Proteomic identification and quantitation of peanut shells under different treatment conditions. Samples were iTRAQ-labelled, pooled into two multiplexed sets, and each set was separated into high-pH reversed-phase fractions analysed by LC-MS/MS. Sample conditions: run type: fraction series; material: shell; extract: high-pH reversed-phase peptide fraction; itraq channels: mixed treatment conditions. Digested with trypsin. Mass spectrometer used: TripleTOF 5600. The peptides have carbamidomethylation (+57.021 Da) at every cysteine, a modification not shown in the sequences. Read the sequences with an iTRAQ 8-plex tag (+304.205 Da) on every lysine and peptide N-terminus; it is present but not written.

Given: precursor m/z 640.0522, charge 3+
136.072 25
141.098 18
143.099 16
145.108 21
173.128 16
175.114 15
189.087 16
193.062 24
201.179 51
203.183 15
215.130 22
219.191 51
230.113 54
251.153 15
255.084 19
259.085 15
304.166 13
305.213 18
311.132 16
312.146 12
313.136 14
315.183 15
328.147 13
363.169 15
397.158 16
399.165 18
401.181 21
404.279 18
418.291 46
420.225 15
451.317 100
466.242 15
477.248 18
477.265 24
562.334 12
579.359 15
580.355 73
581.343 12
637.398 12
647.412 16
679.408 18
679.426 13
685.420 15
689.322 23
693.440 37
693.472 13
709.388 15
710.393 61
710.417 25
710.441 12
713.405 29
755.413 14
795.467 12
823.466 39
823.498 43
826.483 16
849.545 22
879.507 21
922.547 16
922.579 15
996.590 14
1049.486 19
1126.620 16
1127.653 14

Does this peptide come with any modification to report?
No.

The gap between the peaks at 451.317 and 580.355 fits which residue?
The two peaks differ by 129.038; this matches glutamate (E), residue mass 129.043.

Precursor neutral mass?
A neutral mass of 1917.135 Da follows from (m/z − 1.00728) × 3.

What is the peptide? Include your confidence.
LYEIVFGVLEK
Assignment confidence: 99%
Not ruled out: nothing close

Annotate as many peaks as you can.
m/z 136.07: Y immonium
m/z 418.29: b1
m/z 451.32: y1
m/z 580.36: y2
m/z 693.44: y3
m/z 710.39: b3
m/z 823.50: b4
m/z 849.55: y5
m/z 922.55: b5
m/z 996.59: y6
m/z 1126.62: b7